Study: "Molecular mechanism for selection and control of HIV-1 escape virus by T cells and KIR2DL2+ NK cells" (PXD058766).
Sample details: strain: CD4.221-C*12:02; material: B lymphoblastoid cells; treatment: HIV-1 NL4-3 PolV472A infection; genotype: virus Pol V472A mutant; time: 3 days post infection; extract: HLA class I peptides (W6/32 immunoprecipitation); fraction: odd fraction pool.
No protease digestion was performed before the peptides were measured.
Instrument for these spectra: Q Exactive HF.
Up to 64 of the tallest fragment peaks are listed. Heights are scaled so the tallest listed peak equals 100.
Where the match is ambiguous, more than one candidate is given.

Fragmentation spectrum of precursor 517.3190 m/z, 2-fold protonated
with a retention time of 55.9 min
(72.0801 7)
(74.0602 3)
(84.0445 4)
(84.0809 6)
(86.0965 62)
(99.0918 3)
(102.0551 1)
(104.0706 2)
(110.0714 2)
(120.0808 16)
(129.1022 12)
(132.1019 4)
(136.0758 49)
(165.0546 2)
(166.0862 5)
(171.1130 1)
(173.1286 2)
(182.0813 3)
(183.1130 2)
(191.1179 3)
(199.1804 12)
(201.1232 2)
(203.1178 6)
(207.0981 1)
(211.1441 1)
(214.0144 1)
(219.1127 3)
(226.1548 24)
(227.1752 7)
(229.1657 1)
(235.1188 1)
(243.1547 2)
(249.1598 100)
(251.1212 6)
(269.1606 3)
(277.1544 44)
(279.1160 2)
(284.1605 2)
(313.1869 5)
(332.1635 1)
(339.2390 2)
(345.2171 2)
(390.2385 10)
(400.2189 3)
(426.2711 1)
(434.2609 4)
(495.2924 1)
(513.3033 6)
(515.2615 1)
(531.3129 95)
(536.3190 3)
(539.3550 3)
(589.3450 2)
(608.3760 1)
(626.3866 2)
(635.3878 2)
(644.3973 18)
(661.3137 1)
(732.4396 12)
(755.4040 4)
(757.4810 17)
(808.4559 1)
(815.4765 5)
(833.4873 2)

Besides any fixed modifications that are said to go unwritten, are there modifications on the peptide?
No modifications to list.

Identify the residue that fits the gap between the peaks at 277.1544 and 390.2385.
Measured gap 113.0841 versus residue mass 113.0841: a match to leucine or isoleucine (L/I).

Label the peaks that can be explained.
84.08	immonium K-17
86.10	immonium L/I
132.10	y1
136.08	immonium Y
199.18	int(II-28)
201.12	y2-18
211.14	int(IP)
226.15	int(PK)
227.18	int(II)
249.16	a2
277.15	b2
313.19	int(PKS)
339.24	int(IPK)
390.24	b3
400.22	int(PKSS)
426.27	int(IPKS)
434.26	y4
513.30	y5-18
531.31	y5
626.39	y6-18
644.40	y6
757.48	y7

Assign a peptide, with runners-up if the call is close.
YIIIPKSSL
Est. probability: 0.99

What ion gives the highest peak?
The signal at m/z 249.1598 is annotated a2: the first 2 residues (YI), charge 1+, minus CO.

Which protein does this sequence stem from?
HMG domain-containing protein 3 (HMGXB3, Q12766, Homo sapiens), residues 130 to 138.